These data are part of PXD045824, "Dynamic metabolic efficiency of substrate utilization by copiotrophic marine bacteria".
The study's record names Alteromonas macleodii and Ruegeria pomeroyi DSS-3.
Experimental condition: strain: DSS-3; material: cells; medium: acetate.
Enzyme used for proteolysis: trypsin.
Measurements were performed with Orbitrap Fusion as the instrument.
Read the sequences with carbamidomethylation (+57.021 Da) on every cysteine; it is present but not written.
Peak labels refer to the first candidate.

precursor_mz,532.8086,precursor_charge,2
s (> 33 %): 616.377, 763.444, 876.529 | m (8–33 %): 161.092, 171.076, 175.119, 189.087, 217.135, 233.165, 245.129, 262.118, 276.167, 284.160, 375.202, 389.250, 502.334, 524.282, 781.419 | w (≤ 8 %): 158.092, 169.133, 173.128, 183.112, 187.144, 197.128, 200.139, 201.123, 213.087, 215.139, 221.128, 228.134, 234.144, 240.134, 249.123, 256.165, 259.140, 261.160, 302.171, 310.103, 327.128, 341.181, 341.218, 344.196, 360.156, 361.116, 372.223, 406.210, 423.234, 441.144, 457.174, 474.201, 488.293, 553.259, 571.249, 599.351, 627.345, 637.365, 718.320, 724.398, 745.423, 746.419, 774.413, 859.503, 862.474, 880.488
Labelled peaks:
158.09	y1-NH3
161.09	a2
171.08	b2-H2O
175.12	y1
187.14	int. TI-CO
189.09	b2
197.13	int. TI-H2O
200.14	int. NL-CO
215.14	int. TI
228.13	int. NL
233.17	int. IF-CO
259.14	y2-NH3
261.16	int. IF
262.12	int. FN
276.17	y2
284.16	b3-H2O
302.17	b3
341.22	int. NLL
372.22	y3-NH3
375.20	int. IFN
389.25	y3
502.33	y4
599.35	y5-NH3
616.38	y5
746.42	y6-NH3
763.44	y6
859.50	y7-NH3
876.53	y7
Best match: STIFNLLTR
How sure: confident, 99%
Modifications: none | Calculated mass: 1063.6026 Da | Mass error: +0.0 ppm | Cleavages seen: 7 of 8 | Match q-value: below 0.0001 | Neutral mass: 1063.603 Da
Looks chimeric with: IMNDPFVGSLTFTR/3 at m/z 533.27, with b2 245.13, y3 423.23, b4 474.20, y4 524.28, y5 637.37, b6 718.32, y6 724.40, y7 781.42, y8 880.49